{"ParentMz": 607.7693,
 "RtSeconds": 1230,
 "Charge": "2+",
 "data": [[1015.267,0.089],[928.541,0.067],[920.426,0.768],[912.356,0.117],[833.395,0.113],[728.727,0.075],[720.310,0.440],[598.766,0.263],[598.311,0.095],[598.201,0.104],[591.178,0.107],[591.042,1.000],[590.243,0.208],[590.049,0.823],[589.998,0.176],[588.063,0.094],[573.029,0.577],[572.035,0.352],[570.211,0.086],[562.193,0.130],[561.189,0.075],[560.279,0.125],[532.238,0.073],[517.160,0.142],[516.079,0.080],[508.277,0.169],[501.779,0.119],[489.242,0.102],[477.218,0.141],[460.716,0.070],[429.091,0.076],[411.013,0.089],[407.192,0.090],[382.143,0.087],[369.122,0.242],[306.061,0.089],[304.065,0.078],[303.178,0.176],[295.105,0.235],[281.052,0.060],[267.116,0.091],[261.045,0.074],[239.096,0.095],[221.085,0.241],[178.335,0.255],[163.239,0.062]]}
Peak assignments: y8 920.426, y6 720.310, prec-H2O^2 598.766, y2 303.178, b4-H2O 477.218, y5 560.279, b8 912.356, y7 833.395, y4 489.242, a2 267.116, b3 382.143, y8^2 460.716
Leading candidate: YMSIC[+57.0215]AADQR 99%
Monoisotopic mass: 1213.5220 Da
Explained intensity: 28%
Backbone bonds with an ion: 6 of 9
Cleavage: one end was not made by the enzyme

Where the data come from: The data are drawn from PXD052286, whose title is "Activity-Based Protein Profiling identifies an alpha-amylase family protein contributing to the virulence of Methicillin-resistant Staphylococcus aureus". Sample species: Staphylococcus aureus. Experimental condition: strain: USA300 JE2; material: cells; medium: tryptic soy agar with 100 mM MgCl2; time: 24 h growth; extract: streptavidin enrichment of probe-labelled proteins. Proteolysis: trypsin. Instrument used: LTQ Orbitrap. Fragmentation used: CID.